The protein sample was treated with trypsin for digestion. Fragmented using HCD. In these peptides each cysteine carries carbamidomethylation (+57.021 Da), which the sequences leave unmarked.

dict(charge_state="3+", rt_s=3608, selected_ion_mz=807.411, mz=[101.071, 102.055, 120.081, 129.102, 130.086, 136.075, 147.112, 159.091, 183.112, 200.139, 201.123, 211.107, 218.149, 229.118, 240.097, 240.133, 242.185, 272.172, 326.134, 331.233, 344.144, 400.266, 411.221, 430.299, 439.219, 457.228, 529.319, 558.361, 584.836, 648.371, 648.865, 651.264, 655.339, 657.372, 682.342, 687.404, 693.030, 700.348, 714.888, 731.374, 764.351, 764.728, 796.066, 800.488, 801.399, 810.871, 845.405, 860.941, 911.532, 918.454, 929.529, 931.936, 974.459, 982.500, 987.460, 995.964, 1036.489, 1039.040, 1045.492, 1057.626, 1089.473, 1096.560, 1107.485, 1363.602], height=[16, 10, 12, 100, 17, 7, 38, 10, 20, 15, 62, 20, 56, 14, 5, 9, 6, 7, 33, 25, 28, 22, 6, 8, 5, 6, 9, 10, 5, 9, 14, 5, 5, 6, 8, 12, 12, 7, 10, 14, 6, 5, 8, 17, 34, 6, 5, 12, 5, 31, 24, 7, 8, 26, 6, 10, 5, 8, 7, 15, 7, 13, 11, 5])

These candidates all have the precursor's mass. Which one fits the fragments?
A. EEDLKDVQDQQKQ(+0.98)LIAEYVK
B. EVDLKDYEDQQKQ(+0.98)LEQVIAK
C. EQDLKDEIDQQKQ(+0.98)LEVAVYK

Answer: B
Matched b and y fragment ions: 1 for A, 27 for B and 1 for C.

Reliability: near certain, 99%
Annotation: immonium Q 101.071; a1+ 102.055; y1-H2O+ 129.102; y1-NH3+ 130.086; immonium Y 136.075; y1+ 147.112; y2-H2O+ 200.139; a2+ 201.123; b2-H2O+ 211.107; y2+ 218.149; b2+ 229.118; internal LK 242.185; b3-H2O+ 326.134; y3+ 331.233; b3+ 344.144; y4+ 430.299; b4-H2O+ 439.219; b4+ 457.228; y9++ 529.319; y5+ 558.361; y10-NH3++ 584.836; y11-H2O++ 648.371; y11-NH3++ 648.865; y11++ 657.372; b6-H2O+ 682.342; y6+ 687.404; y17+++ 693.030; b6+ 700.348; y12++ 714.888; y18+++ 731.374; y7+ 800.488; precursor-H2O+++ 801.399; b13++ 810.871; b7-H2O+ 845.405; y14++ 860.941; y15++ 918.454; y8+ 929.529; b15++ 931.936; y16++ 982.500; b16-NH3++ 987.460; b16++ 995.964; b17-H2O++ 1036.489; y17++ 1039.040; b17++ 1045.492; y9+ 1057.626; b9-H2O+ 1089.473; y18++ 1096.560; b9+ 1107.485; b11+ 1363.602